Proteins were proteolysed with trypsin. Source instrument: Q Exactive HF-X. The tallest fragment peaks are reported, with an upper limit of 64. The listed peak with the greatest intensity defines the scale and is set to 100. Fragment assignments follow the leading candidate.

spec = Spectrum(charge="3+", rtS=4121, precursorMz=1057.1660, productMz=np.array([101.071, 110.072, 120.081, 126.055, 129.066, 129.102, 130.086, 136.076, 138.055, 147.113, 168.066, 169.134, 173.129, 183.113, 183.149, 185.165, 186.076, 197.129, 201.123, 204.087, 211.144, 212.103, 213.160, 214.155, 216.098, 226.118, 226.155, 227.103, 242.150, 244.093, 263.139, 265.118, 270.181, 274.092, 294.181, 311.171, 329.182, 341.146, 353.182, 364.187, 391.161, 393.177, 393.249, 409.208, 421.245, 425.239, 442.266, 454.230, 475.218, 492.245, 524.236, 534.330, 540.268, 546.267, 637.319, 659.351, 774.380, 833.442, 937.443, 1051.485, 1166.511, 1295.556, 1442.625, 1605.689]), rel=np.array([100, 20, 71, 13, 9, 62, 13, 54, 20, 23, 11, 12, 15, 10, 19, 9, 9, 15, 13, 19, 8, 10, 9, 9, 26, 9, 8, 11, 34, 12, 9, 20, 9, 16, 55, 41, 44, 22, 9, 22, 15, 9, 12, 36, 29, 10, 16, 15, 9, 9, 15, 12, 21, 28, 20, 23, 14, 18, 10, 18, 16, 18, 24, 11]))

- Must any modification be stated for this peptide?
  No modifications to list.

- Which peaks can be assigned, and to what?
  {"y1": 147.113, "y2": 294.181, "y3": 409.208, "y4": 546.267, "y5": 659.351, "y6": 774.380, "y7": 937.443, "y8": 1051.485, "y9": 1166.511, "y10": 1295.556, "y11": 1442.625, "y12": 1605.689, "b2": 201.123, "b3": 329.182, "b4": 442.266, "y1-H2O": 129.102, "y1-NH3": 130.086, "b2-H2O": 183.113, "b3-H2O": 311.171, "b4-NH3": 425.239, "a2": 173.129, "internal VI-CO": 185.165, "internal VI": 213.160, "internal QL-CO": 214.155, "internal SQ": 216.098, "internal QL": 242.150, "internal DQ": 244.093, "internal YV": 263.139, "internal TY": 265.118, "internal TYV": 364.187, "internal QFD": 391.161, "internal QTY": 393.177, "internal QTYV": 492.245, "immonium Q": 101.071, "immonium H": 110.072, "immonium F": 120.081, "immonium Y": 136.076}

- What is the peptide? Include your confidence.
  1. LSQLQTYVIQFDQYFEDNYDLHDFK | 99%

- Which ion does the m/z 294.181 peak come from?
  The ion y2 accounts for m/z 294.181: the last 2 residues (FK), charge 1+.

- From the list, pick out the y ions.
  y1, y2, y3, y4, y5, y6, y7, y8, y9, y10, y11 and y12.

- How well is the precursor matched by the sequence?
  Calculated m/z: 1057.1645; error: +1.4 ppm.

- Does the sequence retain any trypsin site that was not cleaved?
  No site was missed.